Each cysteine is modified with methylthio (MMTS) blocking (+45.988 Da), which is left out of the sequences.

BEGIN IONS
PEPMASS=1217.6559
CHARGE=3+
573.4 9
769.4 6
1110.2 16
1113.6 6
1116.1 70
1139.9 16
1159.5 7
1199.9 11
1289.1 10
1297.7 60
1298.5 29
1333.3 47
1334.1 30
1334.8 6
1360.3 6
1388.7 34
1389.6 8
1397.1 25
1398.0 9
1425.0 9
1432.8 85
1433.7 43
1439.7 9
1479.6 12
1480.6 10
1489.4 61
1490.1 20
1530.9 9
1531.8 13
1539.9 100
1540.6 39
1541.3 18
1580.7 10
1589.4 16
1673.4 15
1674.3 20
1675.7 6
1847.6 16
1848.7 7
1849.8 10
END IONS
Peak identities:
1479.6  y13
1580.7  y14 +T
1113.6  y20++
1199.9  y22++ +AT
1297.7  y24++ +PV
1333.3  y25++ +A
1397.1  y26++ +Q
1432.8  y27++ +A
1489.4  y28++ +I
1539.9  y29++ +T
1589.4  y30++ +V
1673.4  y32++ +PA
1116.1  y32+++
1139.9  y33+++ +A
573.4  b6
1675.7  b17
1439.7  b28++
1530.9  y29-H2O++
769.4  b8-H2O
1289.1  y24-H2O++ or y24-NH3++
1480.6  y13 13C
Sequence: YAAPAVTIAQAPVATHIKPAVTYTANQQVGTEIQK
Est. probability: 0.90
Modifications: none
Calculated monoisotopic mass: 3649.9468 Da
Precursor mass error: -0.3 ppm
Cleavages seen: 15 of 34
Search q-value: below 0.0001
Source protein: Uncharacterized protein (BEMITA_LOCUS3597, A0A9P0EYA5)
Location: 142-176
Taxon: Bemisia tabaci
Order not shown by the fragments: Y1-A2, P4-A5, P12-V13, A14-T15, H16-I17, K18-V21, Y23-Q28, V29-K35

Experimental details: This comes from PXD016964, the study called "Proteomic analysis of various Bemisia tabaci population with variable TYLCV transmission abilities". Sample source (organism): Bemisia tabaci. Sample details: material: whole adult insects; medium: cotton seedlings. Peptides were generated by digestion with trypsin. Spectra from LTQ Orbitrap Velos. MS2 resolution: low (0.5 m/z tolerance).